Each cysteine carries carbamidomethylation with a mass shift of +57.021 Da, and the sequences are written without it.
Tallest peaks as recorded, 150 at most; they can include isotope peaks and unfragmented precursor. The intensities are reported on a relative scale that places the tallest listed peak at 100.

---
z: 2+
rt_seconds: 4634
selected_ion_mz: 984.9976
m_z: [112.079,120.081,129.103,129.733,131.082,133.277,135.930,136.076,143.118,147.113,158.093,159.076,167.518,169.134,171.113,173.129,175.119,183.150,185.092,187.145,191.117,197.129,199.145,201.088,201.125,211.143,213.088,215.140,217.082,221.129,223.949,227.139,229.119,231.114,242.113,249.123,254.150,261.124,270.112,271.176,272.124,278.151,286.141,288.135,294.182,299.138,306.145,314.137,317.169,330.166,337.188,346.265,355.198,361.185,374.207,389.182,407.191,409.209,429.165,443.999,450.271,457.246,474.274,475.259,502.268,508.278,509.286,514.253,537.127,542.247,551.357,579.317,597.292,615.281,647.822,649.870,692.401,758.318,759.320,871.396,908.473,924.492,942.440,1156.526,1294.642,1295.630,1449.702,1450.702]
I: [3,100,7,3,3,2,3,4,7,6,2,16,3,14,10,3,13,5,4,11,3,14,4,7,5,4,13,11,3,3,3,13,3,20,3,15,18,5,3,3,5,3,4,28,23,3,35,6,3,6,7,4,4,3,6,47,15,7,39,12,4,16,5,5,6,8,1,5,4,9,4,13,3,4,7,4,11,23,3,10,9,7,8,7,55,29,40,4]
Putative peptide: TGFTLPDTDITDLAVDFK
Est. probability: 99%
PTMs: none | Chemical formula: C89H137N19O31 | Theoretical neutral mass: 1967.9728 Da | Share of listed intensity explained: 61% | Bond coverage: 11 of 17 | From protein: Uncharacterized protein (HMPREF9195_01318, A0AA87NPZ7) | Location: 551-568 | Observed mass: 1967.981 Da | Order taken from the database: T1-G2, P6-I10, T11-D12
Explained peaks: imm F 120.081, y1-H2O 129.103, a2 131.082, internal AV-CO 143.118, y1 147.113, b2 159.076, internal AV 171.113, internal LP-CO 183.150, internal PD-CO 185.092, internal TL-CO 187.145, internal TL-H2O 197.129, internal DI-CO 201.125, internal LP 211.143, internal PD 213.088, internal TL 215.140, internal DT 217.082, internal FT-CO 221.129, internal DI 229.119, internal FT-H2O 231.114, internal FT 249.123, a3 278.151, internal AVD 286.141, b3-H2O 288.135, y2 294.182, b3 306.145, internal PDT 314.137, internal TDI 330.166, b4-H2O 389.182, b4 407.191, y3 409.209, internal PDTD 429.165, b5-H2O 502.268, y4 508.278, y4+i 509.286, internal PDTDI 542.247, y5 579.317, y6 692.401, y8 908.473, y13 1449.702, y13+i 1450.702

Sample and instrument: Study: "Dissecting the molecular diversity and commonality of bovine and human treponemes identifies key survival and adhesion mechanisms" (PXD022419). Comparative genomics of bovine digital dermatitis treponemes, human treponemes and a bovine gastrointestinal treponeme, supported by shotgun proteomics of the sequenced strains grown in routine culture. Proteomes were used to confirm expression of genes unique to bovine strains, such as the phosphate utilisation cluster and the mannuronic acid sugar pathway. The sample: material: cell pellet. Protease used: trypsin. Measured on Q Exactive.